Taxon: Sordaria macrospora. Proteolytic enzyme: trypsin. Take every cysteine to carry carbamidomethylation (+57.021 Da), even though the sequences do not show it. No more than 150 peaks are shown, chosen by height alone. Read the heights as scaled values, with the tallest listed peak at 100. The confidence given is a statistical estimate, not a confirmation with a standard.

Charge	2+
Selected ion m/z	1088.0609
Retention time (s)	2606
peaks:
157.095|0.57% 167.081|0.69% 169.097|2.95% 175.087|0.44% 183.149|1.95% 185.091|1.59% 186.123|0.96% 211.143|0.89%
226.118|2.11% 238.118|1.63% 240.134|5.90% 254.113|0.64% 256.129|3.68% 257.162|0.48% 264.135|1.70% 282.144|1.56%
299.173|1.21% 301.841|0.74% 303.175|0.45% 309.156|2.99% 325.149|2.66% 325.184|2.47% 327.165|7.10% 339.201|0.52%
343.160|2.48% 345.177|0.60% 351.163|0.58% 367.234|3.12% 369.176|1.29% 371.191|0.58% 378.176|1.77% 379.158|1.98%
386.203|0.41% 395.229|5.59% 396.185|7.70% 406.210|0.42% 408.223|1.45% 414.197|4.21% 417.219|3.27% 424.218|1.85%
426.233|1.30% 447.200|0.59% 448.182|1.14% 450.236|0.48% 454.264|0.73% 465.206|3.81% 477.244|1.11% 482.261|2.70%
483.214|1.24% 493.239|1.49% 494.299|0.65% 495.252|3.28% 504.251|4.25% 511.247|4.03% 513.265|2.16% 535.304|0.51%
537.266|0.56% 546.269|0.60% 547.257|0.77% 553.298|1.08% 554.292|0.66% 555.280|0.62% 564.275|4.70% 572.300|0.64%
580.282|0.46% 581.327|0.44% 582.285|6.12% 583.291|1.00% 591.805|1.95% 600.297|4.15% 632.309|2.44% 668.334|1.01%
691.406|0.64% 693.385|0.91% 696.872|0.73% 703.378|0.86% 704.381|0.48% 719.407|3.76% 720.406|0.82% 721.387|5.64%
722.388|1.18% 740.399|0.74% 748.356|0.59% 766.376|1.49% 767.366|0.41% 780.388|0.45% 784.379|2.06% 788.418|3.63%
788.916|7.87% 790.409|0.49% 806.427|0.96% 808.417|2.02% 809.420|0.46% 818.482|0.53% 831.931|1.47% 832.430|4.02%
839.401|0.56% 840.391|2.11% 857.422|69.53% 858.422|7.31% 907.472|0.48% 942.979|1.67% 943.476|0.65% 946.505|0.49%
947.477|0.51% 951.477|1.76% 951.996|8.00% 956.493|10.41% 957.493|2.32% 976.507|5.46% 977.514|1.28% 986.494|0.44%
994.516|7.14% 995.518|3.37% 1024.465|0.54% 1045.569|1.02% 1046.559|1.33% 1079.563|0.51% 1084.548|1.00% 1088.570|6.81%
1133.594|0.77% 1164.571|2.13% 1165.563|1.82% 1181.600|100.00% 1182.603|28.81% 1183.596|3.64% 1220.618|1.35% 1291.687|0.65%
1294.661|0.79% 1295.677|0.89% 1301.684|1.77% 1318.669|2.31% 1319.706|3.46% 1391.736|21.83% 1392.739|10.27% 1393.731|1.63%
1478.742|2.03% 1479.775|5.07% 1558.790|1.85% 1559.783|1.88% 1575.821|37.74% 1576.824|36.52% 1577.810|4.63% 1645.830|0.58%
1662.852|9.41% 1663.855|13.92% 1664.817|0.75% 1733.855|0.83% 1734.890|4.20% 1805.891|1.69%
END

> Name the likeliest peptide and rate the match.
  VSSPAASPSPIPQVPQQSGGQR (0.99)

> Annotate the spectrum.
y11 1181.60; y8 857.42; y15 1575.82; y15 isotope 1576.82; y11 isotope 1182.60; y13 1391.74; y16 isotope 1663.86; y9 956.49; y13 isotope 1392.74; y16 1662.85; y8 isotope 858.42; b11 994.52; internal SPAA 327.17; b7-18 582.29; internal PAA 240.13; internal PSPI 395.23; b11-18 976.51; y5 504.25; b7 600.30; internal PAASPS 511.25; b3-18 256.13; y11 2nd isotope 1183.60; y15^2 788.42; b11 isotope 995.52; b6-18 495.25; y4 417.22; b2-18 169.10; internal SSPA 343.16; internal PQV 325.18; y6 632.31; y9 isotope 957.49; b6 513.27; y11-17 1164.57; internal PQ 226.12; y8-17 840.39; b9 784.38; internal PI-28 183.15; y15-17 isotope 1559.78; b5-18 424.22; y15-17 1558.79; internal PSP-18 264.14; y19-17^2 942.98; y13 2nd isotope 1393.73; internal SP 185.09; internal PSP 282.14; b9-18 766.38; y16^2 831.93; internal SPSP 369.18; b11-18 isotope 977.51; b7-18 isotope 583.29; y10 1084.55; internal PI 211.14; internal SP-18 167.08; y19-17^2 isotope 943.48; a7 572.30; b4 371.19; y16-17 1645.83; internal SP-28 157.10; internal IPQ 339.20; y2 303.18; y20-17^2 986.49

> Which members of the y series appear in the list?
y2, y4, y5, y6, y8, y9, y10, y11, y13, y15 and y16.